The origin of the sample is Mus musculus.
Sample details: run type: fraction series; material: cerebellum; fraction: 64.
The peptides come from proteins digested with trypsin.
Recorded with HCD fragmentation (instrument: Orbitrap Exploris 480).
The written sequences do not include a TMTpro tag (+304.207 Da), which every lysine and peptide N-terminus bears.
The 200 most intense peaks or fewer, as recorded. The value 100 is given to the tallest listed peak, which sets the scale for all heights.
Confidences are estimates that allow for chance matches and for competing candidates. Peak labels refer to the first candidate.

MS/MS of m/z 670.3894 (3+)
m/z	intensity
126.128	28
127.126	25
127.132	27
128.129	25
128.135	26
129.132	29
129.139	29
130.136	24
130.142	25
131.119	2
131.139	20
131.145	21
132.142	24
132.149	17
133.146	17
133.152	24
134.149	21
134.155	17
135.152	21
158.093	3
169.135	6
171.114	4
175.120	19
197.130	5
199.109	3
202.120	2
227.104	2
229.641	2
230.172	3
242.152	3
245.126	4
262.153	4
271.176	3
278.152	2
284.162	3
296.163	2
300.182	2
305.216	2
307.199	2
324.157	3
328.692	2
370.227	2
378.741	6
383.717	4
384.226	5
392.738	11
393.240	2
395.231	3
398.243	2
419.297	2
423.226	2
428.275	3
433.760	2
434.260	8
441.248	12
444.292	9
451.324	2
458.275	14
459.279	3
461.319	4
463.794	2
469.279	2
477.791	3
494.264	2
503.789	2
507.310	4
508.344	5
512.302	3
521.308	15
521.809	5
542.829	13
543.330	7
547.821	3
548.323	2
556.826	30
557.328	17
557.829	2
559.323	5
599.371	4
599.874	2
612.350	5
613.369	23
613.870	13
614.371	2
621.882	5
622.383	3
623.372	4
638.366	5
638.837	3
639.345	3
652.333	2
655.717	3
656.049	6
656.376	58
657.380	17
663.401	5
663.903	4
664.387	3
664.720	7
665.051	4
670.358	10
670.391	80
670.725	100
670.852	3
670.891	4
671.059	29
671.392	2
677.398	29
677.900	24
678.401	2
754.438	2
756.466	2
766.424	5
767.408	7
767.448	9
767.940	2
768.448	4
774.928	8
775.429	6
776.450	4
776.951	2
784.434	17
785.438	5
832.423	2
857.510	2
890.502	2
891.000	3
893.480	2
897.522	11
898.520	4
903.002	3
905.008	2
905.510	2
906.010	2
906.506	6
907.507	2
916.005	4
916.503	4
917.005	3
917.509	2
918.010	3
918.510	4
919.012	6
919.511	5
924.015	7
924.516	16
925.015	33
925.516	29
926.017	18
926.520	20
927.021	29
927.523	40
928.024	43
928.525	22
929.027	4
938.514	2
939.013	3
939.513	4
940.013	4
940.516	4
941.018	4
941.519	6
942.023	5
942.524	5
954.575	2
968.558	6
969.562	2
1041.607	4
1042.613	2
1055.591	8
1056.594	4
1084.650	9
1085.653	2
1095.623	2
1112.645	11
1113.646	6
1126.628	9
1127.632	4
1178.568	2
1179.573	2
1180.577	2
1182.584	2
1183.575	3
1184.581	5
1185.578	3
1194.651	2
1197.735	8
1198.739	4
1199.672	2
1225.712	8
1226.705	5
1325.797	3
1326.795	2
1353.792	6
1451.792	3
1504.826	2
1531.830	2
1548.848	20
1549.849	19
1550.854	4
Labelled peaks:
reporter: 126.128
reporter: 127.126
reporter: 127.132
reporter: 128.129
reporter: 128.135
reporter: 129.132
reporter: 129.139
reporter: 130.136
reporter: 130.142
reporter: 131.139
reporter: 131.145
reporter: 132.142
reporter: 132.149
reporter: 133.146
reporter: 133.152
reporter: 134.149
reporter: 134.155
reporter: 135.152
y1-NH3: 158.093
internal PV-CO: 169.135
internal VA: 171.114
y1: 175.120
internal PV: 197.130
internal PT: 199.109
internal PE: 227.104
y4(2+): 229.641
internal IQ: 242.152
y2-NH3: 245.126
y2: 262.153
b2-NH3(2+): 271.176
internal PTP-H2O: 278.152
internal PVS: 284.162
internal PTP: 296.163
whole tag: 305.216
internal PPE: 324.157
y6(2+): 328.692
y7-H2O(2+): 383.717
b4-NH3(2+): 384.226
b4(2+): 392.738
b4(2+) 13C: 393.240
internal PTPV: 395.231
internal PPEV: 423.226
b5-NH3(2+): 433.760
y4-NH3: 441.248
y4: 458.275
y4 13C: 459.279
b1: 461.319
b6-NH3(2+): 469.279
b6(2+): 477.791
internal PPEVA: 494.264
b7-H2O(2+): 512.302
b7(2+): 521.308
b7(2+) 13C: 521.809
b8-H2O(2+): 547.821
b8-H2O(2+) 13C: 548.323
b8(2+): 556.826
b8(2+) 13C: 557.328
b8(2+) 13C2: 557.829
y5: 559.323
b9(2+): 613.369
b9(2+) 13C: 613.870
b9(2+) 13C2: 614.371
y6-H2O: 638.366
y6-NH3: 639.345
y6: 656.376
y6 13C: 657.380
p-H2O(3+): 664.387
p-NH3(3+): 664.720
p-NH3(3+) 13C: 665.051
p(3+): 670.391
p(3+) 13C: 670.725
p(3+) 13C2: 671.059
p(3+) 13C3: 671.392
b10(2+): 677.398
b10(2+) 13C: 677.900
b10(2+) 13C2: 678.401
y7-H2O: 766.424
y7-NH3: 767.408
b4-NH3: 767.448
b12-NH3(2+): 767.940
b12-NH3(2+) 13C: 768.448
y15(2+): 774.928
y15(2+) 13C: 775.429
b12(2+): 776.450
b12(2+) 13C: 776.951
y7: 784.434
y7 13C: 785.438
y8: 897.522
y8 13C: 898.520
b6: 954.575
y9: 968.558
y9 13C: 969.562
b7: 1041.607
b7 13C: 1042.613
y10: 1055.591
y10 13C: 1056.594
a8: 1084.650
a8 13C: 1085.653
b8-NH3: 1095.623
b8: 1112.645
b8 13C: 1113.646
y11: 1126.628
y11 13C: 1127.632
a10: 1325.797
a10 13C: 1326.795
b10: 1353.792
y14: 1451.792
y15-NH3: 1531.830
y15: 1548.848
y15 13C: 1549.849
y15 13C2: 1550.854
Leading candidate: RPPEVASAIQPTPVSR
Conf.: confident
Calculated monoisotopic mass: 2008.1390 Da
Error: +3.7 ppm
Explained intensity: 69%
Bond coverage: 13 of 15
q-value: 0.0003
Protein: Pro-interleukin-16 (Il16, O54824)
Protein positions: 805-820
Taxon: Mus musculus
Measured neutral mass: 2008.146 Da
Order taken from the database: P3-E4, P13-V14